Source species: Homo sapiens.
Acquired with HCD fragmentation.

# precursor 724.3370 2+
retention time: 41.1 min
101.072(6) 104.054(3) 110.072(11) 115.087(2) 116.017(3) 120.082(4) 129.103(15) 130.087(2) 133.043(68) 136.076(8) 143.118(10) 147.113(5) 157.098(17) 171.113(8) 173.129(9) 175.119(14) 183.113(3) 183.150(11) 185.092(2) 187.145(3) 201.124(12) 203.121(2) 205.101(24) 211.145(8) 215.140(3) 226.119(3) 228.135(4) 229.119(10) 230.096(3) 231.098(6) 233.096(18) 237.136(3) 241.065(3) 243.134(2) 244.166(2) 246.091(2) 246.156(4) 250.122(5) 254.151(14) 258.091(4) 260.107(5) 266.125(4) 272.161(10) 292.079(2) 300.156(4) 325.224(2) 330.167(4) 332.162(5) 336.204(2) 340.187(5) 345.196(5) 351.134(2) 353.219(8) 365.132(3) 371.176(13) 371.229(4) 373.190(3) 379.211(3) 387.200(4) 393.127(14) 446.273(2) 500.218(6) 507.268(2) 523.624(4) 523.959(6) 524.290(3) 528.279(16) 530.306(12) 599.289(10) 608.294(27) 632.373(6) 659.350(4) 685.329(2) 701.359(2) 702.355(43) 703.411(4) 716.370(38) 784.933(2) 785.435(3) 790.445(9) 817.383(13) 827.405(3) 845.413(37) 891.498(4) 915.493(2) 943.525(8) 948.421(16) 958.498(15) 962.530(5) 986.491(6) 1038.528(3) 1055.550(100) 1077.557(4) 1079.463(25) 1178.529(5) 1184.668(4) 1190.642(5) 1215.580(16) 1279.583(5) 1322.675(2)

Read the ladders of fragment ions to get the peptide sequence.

Charge 2+ and m/z 724.3370 put the neutral mass of the precursor at 1446.659 Da.

For the y series, read from the C-terminus and start from water plus a proton (19.018):
y1 175.119: +156.101 = R
y2 246.156: +71.037 = A
y? 530.306: +284.150 = a gap (could be Q + R, in either order)
y? 659.350: +129.044 = E
y? 716.370: +57.020 = G
y? 845.413: +129.043 = E
y? 958.498: +113.085 = L/I
y? 1055.550: +97.052 = P
y? 1215.580: +160.030 = C(+57.02)
Remainder from the last y ion to MH+: 232.09 = a gap (could be M + T, in either order)

From a start of one proton (1.007), the b ions read from the N-terminal end:
b2 233.096: +232.089 = a gap (could be M + T, in either order)
b3 393.127: +160.031 = C(+57.02)

What the steps support is [gap 232.089]C[+57.0215]PLEGE[gap 284.150]AR; they leave the rest open. Leu and Ile weigh the same, so both are written L.

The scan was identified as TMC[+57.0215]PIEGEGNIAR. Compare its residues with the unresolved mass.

The gap of 232.089 is TM, calculated 232.088.
The gap of 284.150 is GNI, calculated 284.148.
The peptide's calculated mass is 1446.660 Da.

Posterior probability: 99%
Ion assignments: 104.054 imm(M) | 133.043 imm(C(cam)) | 175.119 y1 | 205.101 a2 | 233.096 b2 | 246.156 y2 | 300.156 internal-IEG | 340.187 internal-PIE | 365.132 a3 | 371.176 internal-C[+57.0215]PI | 393.127 b3 | 500.218 internal-C[+57.0215]PIE | 528.279 y10^2 | 530.306 y5 | 599.289 y11-H2O^2 | 608.294 y11^2 | 659.350 y6 | 716.370 y7 | 827.405 y8-H2O | 845.413 y8 | 958.498 y9 | 1038.528 y10-NH3 | 1055.550 y10 | 1215.580 y11